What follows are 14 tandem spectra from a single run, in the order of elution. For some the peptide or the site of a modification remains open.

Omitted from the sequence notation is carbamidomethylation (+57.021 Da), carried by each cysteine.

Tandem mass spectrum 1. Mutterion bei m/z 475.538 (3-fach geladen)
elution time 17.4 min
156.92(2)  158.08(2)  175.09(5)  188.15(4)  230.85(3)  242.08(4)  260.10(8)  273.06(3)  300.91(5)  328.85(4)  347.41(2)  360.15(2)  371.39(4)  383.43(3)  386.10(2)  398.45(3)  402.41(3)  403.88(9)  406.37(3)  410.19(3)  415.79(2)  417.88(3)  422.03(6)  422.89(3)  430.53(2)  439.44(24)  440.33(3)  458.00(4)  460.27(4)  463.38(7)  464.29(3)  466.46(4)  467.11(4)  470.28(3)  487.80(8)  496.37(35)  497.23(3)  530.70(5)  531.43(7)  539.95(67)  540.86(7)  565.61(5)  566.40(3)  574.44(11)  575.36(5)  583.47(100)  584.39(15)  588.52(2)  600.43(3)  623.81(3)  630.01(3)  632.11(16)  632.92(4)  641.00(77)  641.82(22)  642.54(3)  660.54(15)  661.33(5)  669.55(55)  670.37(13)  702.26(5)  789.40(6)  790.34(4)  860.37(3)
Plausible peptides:
1. SGN[+0.9840]SSNASSGDRER	98%
Calculated mass: 1423.5924 Da; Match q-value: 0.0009; Stretches of unproven order: S8-D11, R12-E13
Matched peaks: y1 at 175.09, b3-H2O at 242.08, b3 at 260.10, y7^2 at 403.88, y8^2 at 439.44, y3 at 460.27, y9^2 at 496.37, y10^2 at 539.95, y11-H2O^2 at 574.44, y11^2 at 583.47, y5 or y12-H2O^2 at 632.11, y12^2 at 641.00, y13-H2O^2 at 660.54, y13^2 at 669.55

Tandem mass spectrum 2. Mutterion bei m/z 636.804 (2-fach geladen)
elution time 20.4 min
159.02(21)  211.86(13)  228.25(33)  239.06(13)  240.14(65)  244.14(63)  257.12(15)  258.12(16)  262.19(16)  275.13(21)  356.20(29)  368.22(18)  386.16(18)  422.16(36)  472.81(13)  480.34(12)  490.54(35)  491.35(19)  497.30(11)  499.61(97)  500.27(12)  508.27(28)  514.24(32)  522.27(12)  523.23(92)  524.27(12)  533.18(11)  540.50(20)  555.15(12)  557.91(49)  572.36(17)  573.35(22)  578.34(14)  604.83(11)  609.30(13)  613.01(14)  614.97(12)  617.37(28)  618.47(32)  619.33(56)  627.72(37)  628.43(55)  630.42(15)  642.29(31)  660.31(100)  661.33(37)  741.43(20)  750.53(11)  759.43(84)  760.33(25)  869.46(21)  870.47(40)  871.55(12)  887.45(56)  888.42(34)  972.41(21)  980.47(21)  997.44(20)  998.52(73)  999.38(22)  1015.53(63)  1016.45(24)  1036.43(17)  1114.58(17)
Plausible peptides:
1. GTVQQVHTCDK	99%
Calculated mass: 1271.5928 Da; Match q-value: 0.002; Stretches of unproven order: G1-T2, D10-K11
Matched peaks: b2 at 159.02, b3-H2O at 240.14, b3 at 258.12, y2 at 262.19, b4-H2O at 368.22, b4 at 386.16, y3 at 422.16, b5-NH3 at 497.30, y8^2 at 508.27, b5 at 514.24, y4 at 523.23, y4+i at 524.27, y9^2 at 557.91, parent-H2O^2 at 627.72, y5 at 660.31, y5+i at 661.33, b7 at 750.53, y6 at 759.43, y6+i at 760.33, y7-H2O at 869.46, y7 at 887.45, y7+i at 888.42, y8-H2O at 997.44, y8 at 1015.53, y8+i at 1016.45, y9 at 1114.58

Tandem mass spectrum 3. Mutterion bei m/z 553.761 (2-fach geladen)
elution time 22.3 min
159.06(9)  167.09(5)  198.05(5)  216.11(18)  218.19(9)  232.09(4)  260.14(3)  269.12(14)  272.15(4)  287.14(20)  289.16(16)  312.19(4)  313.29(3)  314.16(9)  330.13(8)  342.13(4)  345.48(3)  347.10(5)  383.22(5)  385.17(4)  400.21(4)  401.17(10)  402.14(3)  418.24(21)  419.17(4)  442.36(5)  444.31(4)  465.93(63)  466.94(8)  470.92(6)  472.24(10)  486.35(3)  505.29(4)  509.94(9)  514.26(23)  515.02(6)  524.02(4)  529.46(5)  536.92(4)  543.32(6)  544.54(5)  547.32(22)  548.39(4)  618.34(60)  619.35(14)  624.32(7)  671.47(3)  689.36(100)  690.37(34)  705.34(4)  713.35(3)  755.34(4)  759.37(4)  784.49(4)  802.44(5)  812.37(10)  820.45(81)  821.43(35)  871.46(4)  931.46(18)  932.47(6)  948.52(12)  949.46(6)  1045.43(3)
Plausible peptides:
1. ASQMAAEEAAK	99%
Calculated mass: 1105.5074 Da; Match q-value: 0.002; Stretches of unproven order: A1-S2, A10-K11
Matched peaks: b2 at 159.06, y2 at 218.19, b3-H2O at 269.12, y3-NH3 at 272.15, b3 at 287.14, y3 at 289.16, b4-NH3 at 401.17, b4-NH3+i at 402.14, b4 or y4 at 418.24, y9-H2O^2 at 465.93, b5-NH3 at 472.24, b6-NH3 at 543.32, y5 at 547.32, y5+i at 548.39, y6 at 618.34, y6+i at 619.35, y7 at 689.36, y7+i at 690.37, y8-H2O at 802.44, y8 at 820.45, y8+i at 821.43, b9-H2O at 871.46, y9-NH3 at 931.46, y9 at 948.52, y9+i at 949.46

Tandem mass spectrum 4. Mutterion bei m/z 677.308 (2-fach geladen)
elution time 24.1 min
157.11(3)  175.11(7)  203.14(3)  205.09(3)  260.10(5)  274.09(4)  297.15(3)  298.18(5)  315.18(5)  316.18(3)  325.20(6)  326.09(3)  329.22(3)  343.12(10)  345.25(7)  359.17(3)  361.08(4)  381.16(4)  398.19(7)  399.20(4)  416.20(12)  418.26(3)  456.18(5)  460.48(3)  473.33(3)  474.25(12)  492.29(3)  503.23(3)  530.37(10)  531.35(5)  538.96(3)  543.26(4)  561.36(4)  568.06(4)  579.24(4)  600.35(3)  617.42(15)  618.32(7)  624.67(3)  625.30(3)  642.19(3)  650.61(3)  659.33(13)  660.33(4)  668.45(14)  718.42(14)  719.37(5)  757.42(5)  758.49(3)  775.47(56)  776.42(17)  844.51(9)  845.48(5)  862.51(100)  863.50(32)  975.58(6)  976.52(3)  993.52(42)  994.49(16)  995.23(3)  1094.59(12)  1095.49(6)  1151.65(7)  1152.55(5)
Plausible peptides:
1. SN[+0.9840]GTMSGTSGQGLR	98%
Calculated mass: 1352.5990 Da; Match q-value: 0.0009; Stretches of unproven order: S1-N2, G12-R14
Matched peaks: y1-H2O at 157.11, b2 at 203.14, b3 at 260.10, b4-H2O at 343.12, y3 at 345.25, y4 at 473.33, b5-H2O at 474.25, b5 at 492.29, y5 at 530.37, b6-H2O at 561.36, b6 at 579.24, y6-NH3 at 600.35, y6 at 617.42, parent-H2O^2 at 668.45, y7 at 718.42, y8-H2O at 757.42, y8 at 775.47, y8+i at 776.42, y9-H2O at 844.51, y9 at 862.51, y9+i at 863.50, y10-H2O at 975.58, y10 at 993.52, y10+i at 994.49, y11 at 1094.59, y11+i at 1095.49, y12 at 1151.65, y12+i at 1152.55

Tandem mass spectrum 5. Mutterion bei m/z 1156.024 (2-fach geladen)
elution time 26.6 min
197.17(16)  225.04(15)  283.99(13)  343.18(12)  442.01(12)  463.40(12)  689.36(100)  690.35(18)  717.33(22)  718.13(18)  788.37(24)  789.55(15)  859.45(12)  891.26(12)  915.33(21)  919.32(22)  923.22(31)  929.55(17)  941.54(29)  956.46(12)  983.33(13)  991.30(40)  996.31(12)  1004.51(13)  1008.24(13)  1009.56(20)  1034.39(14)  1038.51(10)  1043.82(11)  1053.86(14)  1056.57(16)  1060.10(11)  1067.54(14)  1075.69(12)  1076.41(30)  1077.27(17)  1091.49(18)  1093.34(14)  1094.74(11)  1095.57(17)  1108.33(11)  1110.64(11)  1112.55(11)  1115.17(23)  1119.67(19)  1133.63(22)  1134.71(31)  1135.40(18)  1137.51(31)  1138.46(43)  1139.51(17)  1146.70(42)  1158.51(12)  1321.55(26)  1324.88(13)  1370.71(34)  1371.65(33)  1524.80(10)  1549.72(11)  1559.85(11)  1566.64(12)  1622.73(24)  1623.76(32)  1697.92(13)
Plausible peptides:
1. SHPVEM[+15.9949]EDPEGVEAVPETNTK	90%
Calculated mass: 2310.0322 Da; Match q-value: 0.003; Stretches of unproven order: P3-D8, E10-E13, P16-E17, T18-K21
Matched peaks: a2 at 197.17, b2 at 225.04, y4 at 463.40, y6 at 689.36, y6+i at 690.35, y7 at 788.37, y7+i at 789.55, y8 at 859.45, b8 at 941.54, b9 at 1038.51, y20^2 at 1112.55, parent-H2O^2 at 1146.70, y13 at 1370.71, y13+i at 1371.65, b15 at 1622.73

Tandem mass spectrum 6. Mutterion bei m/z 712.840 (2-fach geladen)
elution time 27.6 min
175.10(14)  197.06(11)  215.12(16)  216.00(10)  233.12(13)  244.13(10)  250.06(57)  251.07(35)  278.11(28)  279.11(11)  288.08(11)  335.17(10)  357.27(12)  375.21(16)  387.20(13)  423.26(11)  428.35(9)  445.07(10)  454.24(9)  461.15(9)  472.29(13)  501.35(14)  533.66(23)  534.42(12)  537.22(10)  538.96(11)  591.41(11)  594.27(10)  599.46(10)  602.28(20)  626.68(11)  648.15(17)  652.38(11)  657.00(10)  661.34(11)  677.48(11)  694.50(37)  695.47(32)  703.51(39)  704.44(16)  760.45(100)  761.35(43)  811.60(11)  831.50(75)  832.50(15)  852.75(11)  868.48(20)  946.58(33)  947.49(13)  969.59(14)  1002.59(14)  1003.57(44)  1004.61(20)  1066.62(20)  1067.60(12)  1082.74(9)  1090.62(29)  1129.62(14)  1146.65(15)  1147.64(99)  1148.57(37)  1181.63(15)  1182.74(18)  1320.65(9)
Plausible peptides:
1. NYGSGN[+0.9840]AGTTNVLR	98%
Calculated mass: 1423.6692 Da; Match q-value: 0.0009; Stretches of unproven order: N1-Y2, V12-L13
Matched peaks: y1 at 175.10, a2 at 250.06, b2 at 278.11, b3 at 335.17, y3 at 387.20, b5-H2O at 461.15, y4 at 501.35, b6 at 594.27, y5 at 602.28, y6 at 703.51, y6+i at 704.44, y7 at 760.45, y7+i at 761.35, y8 at 831.50, y8+i at 832.50, y9 at 946.58, y9+i at 947.49, y10 at 1003.57, y10+i at 1004.61, y11 at 1090.62, y12-H2O at 1129.62, y12 at 1147.64, y12+i at 1148.57

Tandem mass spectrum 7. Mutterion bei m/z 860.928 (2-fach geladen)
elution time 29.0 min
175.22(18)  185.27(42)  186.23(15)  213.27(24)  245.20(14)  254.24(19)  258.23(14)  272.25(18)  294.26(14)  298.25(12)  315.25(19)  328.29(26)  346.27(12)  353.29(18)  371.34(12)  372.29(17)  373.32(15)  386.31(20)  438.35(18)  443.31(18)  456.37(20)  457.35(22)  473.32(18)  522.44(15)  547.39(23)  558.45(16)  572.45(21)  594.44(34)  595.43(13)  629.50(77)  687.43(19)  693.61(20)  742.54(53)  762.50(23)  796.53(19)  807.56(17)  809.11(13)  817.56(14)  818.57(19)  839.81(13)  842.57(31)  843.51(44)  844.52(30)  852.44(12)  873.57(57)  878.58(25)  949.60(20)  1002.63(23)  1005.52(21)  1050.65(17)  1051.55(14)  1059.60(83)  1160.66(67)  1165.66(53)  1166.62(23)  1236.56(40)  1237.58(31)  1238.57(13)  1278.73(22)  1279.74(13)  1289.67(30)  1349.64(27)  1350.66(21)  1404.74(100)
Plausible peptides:
1. ANEQIDTAANVGVQYK	99%
Calculated mass: 1719.8428 Da; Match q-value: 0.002; Stretches of unproven order: A1-E3, G12-V13, Q14-K16
Matched peaks: b3-NH3 at 298.25, b3 at 315.25, y3 at 438.35, b4 at 443.31, y5 at 594.44, y5+i at 595.43, y6 at 693.61, y7 at 807.56, b8 at 843.51, b8+i at 844.52, y8 at 878.58, y9 at 949.60, y10 at 1050.65, y11 at 1165.66, y12 at 1278.73, y12+i at 1279.74

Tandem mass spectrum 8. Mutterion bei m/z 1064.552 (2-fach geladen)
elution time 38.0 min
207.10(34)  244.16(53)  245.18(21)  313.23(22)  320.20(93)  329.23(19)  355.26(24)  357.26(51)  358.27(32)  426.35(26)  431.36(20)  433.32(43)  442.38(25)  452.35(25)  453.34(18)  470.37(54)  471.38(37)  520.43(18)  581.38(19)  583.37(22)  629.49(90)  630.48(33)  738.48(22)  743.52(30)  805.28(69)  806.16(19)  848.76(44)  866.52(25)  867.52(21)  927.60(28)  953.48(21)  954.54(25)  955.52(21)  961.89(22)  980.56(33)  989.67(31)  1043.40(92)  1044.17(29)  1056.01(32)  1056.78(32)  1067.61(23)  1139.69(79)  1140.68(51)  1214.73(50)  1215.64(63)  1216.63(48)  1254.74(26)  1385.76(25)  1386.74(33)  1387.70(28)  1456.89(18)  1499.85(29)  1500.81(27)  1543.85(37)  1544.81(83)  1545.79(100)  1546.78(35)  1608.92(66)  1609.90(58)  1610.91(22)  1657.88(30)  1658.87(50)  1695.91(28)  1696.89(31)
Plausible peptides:
1. [+43.0058]-YLLSPEKDPDALNPTNLGK	90%
Calculated mass: 2127.0848 Da; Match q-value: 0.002; Stretches of unproven order: P5-K7, P9-D10, A11-L12, P14-T15, N16-K19
Matched peaks: b1 at 207.10, b2 at 320.20, y4 at 431.36, b3 at 433.32, b4 at 520.43, y6 at 629.49, y6+i at 630.48, y7 at 743.52, y15^2 at 805.28, y16^2 at 848.76, y9 at 927.60, y18^2 at 961.89, b8 at 989.67, y11 at 1139.69, y11+i at 1140.68, y12 at 1254.74, b12 at 1385.76, b13 at 1499.85, b13+i at 1500.81, y15 at 1608.92, y15+i at 1609.90, y16 at 1695.91, y16+i at 1696.89

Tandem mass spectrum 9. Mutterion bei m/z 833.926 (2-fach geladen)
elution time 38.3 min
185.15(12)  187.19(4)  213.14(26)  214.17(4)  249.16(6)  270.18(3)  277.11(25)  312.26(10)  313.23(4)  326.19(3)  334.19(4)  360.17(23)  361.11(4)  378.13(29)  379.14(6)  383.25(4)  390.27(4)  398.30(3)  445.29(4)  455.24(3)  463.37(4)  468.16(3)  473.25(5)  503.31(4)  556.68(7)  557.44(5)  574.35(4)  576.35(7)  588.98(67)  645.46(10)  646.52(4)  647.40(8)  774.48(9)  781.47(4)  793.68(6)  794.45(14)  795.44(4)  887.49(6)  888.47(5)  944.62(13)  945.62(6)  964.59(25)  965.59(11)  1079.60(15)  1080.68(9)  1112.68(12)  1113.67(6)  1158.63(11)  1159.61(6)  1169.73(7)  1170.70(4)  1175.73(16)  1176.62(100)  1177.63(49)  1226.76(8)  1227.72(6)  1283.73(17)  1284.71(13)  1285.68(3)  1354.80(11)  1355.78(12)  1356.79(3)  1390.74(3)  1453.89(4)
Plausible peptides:
1. FETLPN[+0.9840]GLFAGSISGR	95%
Calculated mass: 1665.8362 Da; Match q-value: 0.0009; Stretches of unproven order: F1-E2, G7-L8, G11-R16
Matched peaks: a2 at 249.16, b2 at 277.11, b3-H2O at 360.17, b3-H2O+i at 361.11, b3 at 378.13, b3+i at 379.14, y9-H2O^2 at 445.29, a4 at 463.37, b4-H2O at 473.25, y6 at 576.35, y12^2 at 588.98, y13^2 at 645.46, y7 at 647.40, y8 at 794.45, y8+i at 795.44, y10 at 964.59, y10+i at 965.59, y11 at 1079.60, y11+i at 1080.68, y12-H2O at 1158.63, y12 at 1176.62, y12+i at 1177.63, y14 at 1390.74

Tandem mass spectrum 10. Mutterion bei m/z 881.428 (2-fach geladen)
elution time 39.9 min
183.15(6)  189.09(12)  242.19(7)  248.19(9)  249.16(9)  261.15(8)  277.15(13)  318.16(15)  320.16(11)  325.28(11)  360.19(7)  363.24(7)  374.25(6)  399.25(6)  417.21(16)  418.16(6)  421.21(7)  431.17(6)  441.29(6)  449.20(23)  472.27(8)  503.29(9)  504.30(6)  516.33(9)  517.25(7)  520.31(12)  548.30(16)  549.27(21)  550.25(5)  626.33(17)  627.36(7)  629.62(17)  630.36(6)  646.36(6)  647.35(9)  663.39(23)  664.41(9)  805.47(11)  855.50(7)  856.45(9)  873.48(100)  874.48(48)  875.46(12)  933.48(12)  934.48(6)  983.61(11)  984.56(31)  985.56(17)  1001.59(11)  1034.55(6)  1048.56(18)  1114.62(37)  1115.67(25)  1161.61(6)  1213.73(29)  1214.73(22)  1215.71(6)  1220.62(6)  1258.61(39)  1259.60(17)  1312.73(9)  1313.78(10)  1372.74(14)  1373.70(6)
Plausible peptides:
1. MGMEVVLQPINWDTK as its M+1 isotope	50%
2. MGMEVVLQ[+0.9840]PINWDTK	25%
Matched peaks (best match): b2 at 189.09, y2 at 248.19, b3 at 320.16, y3 at 363.24, a4 at 421.21, b4-H2O at 431.17, b4 at 449.20, a5 at 520.31, b5 at 548.30, y4 at 549.27, y4+i at 550.25, b6-NH3 at 630.36, y5-NH3 at 646.36, b6 at 647.35, y5 at 663.39, y5+i at 664.41, y7-H2O at 855.50, y7-NH3 at 856.45, y7 at 873.48, y7+i at 874.48, y8-H2O at 983.61, y8-NH3 at 984.56, b9 at 985.56, y8 at 1001.59, y9 at 1114.62, y9+i at 1115.67, y10 at 1213.73, y10+i at 1214.73, y11 at 1312.73

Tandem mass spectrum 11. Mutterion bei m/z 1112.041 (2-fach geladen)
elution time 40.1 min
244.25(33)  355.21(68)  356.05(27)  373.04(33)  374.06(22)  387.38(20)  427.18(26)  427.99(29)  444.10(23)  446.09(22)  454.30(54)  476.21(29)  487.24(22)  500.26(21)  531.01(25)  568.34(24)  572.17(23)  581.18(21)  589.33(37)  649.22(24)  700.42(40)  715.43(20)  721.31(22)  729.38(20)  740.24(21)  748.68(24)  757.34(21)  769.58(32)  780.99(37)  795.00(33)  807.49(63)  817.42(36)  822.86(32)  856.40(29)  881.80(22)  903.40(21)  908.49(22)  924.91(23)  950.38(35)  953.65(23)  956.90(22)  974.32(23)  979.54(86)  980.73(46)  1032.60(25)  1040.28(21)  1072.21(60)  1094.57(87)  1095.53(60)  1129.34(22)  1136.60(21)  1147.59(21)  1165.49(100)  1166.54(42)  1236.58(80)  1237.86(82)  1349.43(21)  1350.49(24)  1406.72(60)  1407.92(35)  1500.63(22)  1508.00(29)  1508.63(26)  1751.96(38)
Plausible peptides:
1. DGVTVDETGIAAN[+0.9840]ATSMLESLK	98%
Calculated mass: 2222.0624 Da; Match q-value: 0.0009; Stretches of unproven order: D1-T4, D6-T8, G9-I10, S16-M17, E19-K22
Matched peaks: a3 at 244.25, b4-H2O at 355.21, b4 at 373.04, b5-H2O at 454.30, y4 at 476.21, y5 at 589.33, y7 at 807.49, b8 at 817.42, b9-H2O at 856.40, y8 at 908.49, y9 at 979.54, y9+i at 980.73, y10 at 1094.57, y10+i at 1095.53, y11-H2O at 1147.59, y11 at 1165.49, y11+i at 1166.54, y12 at 1236.58, y14 at 1406.72, y14+i at 1407.92, y17 at 1751.96

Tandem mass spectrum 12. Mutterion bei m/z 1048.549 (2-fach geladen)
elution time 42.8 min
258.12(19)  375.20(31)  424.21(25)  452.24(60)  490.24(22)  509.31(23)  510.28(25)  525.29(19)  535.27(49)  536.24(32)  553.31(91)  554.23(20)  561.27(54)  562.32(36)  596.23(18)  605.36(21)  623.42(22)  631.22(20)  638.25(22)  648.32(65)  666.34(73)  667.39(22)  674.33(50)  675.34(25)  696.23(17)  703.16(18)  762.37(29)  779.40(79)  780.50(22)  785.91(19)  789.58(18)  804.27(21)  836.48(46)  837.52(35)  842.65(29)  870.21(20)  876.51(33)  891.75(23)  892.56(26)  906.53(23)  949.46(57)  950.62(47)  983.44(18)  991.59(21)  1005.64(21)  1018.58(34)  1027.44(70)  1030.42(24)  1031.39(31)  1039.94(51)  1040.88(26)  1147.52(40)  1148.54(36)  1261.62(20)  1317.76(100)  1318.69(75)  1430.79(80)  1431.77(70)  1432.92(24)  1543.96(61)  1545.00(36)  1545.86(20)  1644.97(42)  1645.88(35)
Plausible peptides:
1. [+43.0058]-GVDHTILGIVGDTTLADVEK	85%
Calculated mass: 2095.0797 Da; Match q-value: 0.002; Stretches of unproven order: G1-D3, V10-G11, V18-K20
Matched peaks: y2-H2O at 258.12, y3 at 375.20, a4 at 424.21, b4 at 452.24, y4 at 490.24, b5-H2O at 535.27, b5 at 553.31, b5+i at 554.23, y5 at 561.27, y12^2 at 631.22, a6 at 638.25, b6-H2O at 648.32, b6 at 666.34, b6+i at 667.39, y6 at 674.33, y6+i at 675.34, b7 at 779.40, b7+i at 780.50, b8 at 836.48, y8 at 876.51, y17^2 at 891.75, b9 at 949.46, y9 at 991.59, y10-H2O or b10-H2O at 1030.42, parent-H2O^2 at 1039.94, y11 at 1147.52, y11+i at 1148.54, y13 at 1317.76, y13+i at 1318.69, y14 at 1430.79, y14+i at 1431.77, y15 at 1543.96, y15+i at 1545.00, y16 at 1644.97, y16+i at 1645.88

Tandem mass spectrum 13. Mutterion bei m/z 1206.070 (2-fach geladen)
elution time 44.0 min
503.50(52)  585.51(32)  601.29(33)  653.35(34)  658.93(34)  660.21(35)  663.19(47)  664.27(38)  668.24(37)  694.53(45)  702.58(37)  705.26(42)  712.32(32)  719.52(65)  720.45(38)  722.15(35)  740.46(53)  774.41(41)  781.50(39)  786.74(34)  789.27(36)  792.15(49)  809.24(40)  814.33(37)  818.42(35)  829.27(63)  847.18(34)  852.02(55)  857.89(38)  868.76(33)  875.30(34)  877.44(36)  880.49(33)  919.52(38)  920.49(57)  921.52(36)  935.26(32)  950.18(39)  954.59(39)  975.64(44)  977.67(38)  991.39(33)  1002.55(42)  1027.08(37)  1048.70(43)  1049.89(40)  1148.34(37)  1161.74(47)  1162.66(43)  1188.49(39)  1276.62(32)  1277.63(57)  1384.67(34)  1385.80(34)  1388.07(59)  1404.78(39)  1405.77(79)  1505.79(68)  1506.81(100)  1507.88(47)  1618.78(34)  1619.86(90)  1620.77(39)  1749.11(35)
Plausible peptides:
1. AFEDEAELTQDIETVTDNLTR as its M+1 isotope	99%
Calculated mass: 2409.1183 Da; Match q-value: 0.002; Stretches of unproven order: A1-A6, T16-D17, N18-R21
Matched peaks: y4 at 503.50, b6 at 663.19, y6 at 719.52, y6+i at 720.45, b7-H2O at 774.41, y7 at 818.42, y8 at 919.52, y9 at 1048.70, y10 at 1161.74, y10+i at 1162.66, y11 at 1276.62, y12 at 1404.78, y13 at 1505.79, y14 at 1618.78

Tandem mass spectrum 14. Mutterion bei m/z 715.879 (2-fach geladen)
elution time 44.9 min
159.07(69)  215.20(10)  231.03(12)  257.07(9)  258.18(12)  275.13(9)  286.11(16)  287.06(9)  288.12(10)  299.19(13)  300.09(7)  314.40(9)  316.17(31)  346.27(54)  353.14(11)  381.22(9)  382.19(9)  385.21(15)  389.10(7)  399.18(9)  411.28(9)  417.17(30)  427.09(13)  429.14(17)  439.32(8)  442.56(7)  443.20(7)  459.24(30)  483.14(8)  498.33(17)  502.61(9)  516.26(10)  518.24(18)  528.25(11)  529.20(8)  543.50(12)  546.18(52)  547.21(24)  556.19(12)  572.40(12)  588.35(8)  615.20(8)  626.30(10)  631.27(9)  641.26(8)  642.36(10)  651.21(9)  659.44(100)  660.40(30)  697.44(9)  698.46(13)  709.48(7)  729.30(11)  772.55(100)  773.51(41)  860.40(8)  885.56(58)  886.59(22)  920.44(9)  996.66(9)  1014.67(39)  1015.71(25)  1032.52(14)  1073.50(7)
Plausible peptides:
1. N[+0.9840]DWEIISLIAQK	98%
Calculated mass: 1429.7453 Da; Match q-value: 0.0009; Stretches of unproven order: N1-D2, Q11-K12
Matched peaks: imm. W at 159.07, b2 at 231.03, y2-NH3 at 258.18, y2 at 275.13, y3 at 346.27, a3 at 389.10, b3-H2O at 399.18, b3 at 417.17, y8^2 at 443.20, y4 at 459.24, a4 at 518.24, b4-H2O at 528.25, b4 at 546.18, b4+i at 547.21, y5 at 572.40, a5 at 631.27, b5-H2O at 641.26, b5-NH3 or y6-NH3 at 642.36, y6 at 659.44, y6+i at 660.40, y7 at 772.55, y7+i at 773.51, y8 at 885.56, y8+i at 886.59, y9-H2O at 996.66, y9 at 1014.67, y9+i at 1015.71

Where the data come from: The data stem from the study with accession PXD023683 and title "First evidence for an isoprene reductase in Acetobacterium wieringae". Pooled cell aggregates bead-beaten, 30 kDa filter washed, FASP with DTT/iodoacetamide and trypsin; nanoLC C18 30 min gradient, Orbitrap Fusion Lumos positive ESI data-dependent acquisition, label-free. Sample details: organism: enrichment culture (Acetobacterium wieringae and Comamonas sp.); material: cells; medium: H2/bicarbonate minimal medium; treatment: isoprene; time: 10 days. Protein cleavage by trypsin. Note that the data were acquired on Orbitrap Fusion Lumos with HCD fragmentation. MS2 resolution: low (0.5 m/z tolerance).